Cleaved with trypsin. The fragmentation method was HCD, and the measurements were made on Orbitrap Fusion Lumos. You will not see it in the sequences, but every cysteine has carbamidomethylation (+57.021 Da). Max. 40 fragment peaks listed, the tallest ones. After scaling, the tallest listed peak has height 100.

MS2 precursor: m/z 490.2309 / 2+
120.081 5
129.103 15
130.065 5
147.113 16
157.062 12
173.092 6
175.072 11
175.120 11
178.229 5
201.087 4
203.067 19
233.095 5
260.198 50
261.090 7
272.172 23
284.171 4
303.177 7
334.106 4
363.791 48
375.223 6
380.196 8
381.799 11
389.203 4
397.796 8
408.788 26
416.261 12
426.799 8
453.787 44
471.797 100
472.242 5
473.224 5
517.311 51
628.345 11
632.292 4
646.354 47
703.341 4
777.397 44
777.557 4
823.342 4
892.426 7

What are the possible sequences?
SDMETLQR
Posterior probability: 99%

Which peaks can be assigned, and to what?
517.311 is y4 | 646.354 is y5 | 777.397 is y6 | 203.067 is b2 | 416.261 is y3 | 175.072 is a2 | 175.120 is y1 | 628.345 is y5-H2O | 380.196 is y6-H2O^2 | 892.426 is y7 | 303.177 is y2 | 472.242 is internal ETLQ | 334.106 is b3 | 389.203 is y6^2